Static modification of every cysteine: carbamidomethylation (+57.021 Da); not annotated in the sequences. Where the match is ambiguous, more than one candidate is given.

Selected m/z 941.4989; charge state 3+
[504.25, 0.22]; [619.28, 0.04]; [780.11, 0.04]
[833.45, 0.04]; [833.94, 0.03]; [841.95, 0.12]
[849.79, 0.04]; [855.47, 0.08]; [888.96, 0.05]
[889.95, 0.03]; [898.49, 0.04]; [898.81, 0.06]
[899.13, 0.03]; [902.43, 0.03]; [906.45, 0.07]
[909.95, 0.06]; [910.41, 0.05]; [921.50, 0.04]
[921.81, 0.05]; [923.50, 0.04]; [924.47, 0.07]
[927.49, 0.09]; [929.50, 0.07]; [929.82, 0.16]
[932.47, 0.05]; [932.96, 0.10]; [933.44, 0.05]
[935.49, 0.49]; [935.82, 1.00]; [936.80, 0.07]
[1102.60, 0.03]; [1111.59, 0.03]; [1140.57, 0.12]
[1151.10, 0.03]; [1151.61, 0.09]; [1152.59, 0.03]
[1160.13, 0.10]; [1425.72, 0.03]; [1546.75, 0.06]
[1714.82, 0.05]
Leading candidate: EEPELRPRPPRPLDSHLAIN[Deamidated]GSANR
ID confidence: about even, 60%
Alternative assignments: other (about even, 40%)
Measured neutral mass: 2821.475 Da
Assignments:
y5 504.25
y6 619.28
b14(2+) 841.95
y23(3+) 855.47
p-H2O(3+) 935.49
p-NH3(3+) 935.82
b19(2+) 1102.60
y11 1140.57
b20-H2O(2+) 1151.10
b20-NH3(2+) 1151.61
b20(2+) 1160.13

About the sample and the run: Species: Homo sapiens. Sample conditions: material: cells; extract: anti-Flag immunoprecipitation. The peptides come from proteins digested with trypsin. Instrument: Q Exactive HF; fragmentation: HCD.